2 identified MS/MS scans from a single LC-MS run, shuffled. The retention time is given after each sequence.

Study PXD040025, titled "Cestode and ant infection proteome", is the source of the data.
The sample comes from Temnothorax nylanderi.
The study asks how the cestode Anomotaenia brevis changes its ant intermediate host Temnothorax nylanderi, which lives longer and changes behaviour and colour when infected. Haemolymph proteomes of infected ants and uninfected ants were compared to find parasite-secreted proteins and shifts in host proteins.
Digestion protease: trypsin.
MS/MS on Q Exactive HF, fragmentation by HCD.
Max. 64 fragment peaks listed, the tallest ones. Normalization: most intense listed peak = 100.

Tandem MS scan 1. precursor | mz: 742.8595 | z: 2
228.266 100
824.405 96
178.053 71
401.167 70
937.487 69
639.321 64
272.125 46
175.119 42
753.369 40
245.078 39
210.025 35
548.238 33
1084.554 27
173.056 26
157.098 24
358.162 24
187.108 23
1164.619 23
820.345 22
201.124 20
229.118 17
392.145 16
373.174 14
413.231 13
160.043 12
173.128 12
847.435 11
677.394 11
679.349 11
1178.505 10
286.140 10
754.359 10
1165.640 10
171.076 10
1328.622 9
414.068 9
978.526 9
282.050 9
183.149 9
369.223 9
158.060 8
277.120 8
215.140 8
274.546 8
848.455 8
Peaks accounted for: 157.098: b1, 175.119: y1, 245.078: DE internal, 272.125: b2, 277.120: EF internal, 373.174: a3, 392.145: DEF internal, 401.167: b3, 413.231: y3, 548.238: b4, 639.321: y5, 753.369: y6, 824.405: y7, 937.487: y8, 1084.554: y9, 1328.622: y11
Interpretation: (+43.01)-LDEFLANPETHR
Confidence: 90%
Eluted at 94.7 min

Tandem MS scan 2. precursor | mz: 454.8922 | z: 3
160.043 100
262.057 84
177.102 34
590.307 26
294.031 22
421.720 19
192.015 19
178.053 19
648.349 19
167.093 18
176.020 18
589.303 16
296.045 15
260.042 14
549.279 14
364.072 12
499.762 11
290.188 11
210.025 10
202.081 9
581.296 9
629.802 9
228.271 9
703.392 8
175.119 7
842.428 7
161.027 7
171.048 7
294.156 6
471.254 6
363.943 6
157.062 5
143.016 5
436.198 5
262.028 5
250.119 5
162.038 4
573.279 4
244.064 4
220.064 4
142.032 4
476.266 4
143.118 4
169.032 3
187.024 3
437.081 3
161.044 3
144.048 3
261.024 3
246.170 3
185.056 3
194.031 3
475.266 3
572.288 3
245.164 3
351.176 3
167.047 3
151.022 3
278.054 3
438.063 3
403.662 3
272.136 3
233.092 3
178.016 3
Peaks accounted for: 175.119: y1, 185.056: b2-17, 202.081: b2, 421.720: y6^2, 436.198: y3, 471.254: y7^2, 499.762: y8^2, 549.279: y4, 572.288: y9-18^2, 581.296: y9^2, 629.802: y10-17^2, 648.349: y5, 842.428: y6
Interpretation: SNYGVH(+57.02)VLC(+57.02)TR
Confidence: 90%
Eluted at 45.0 min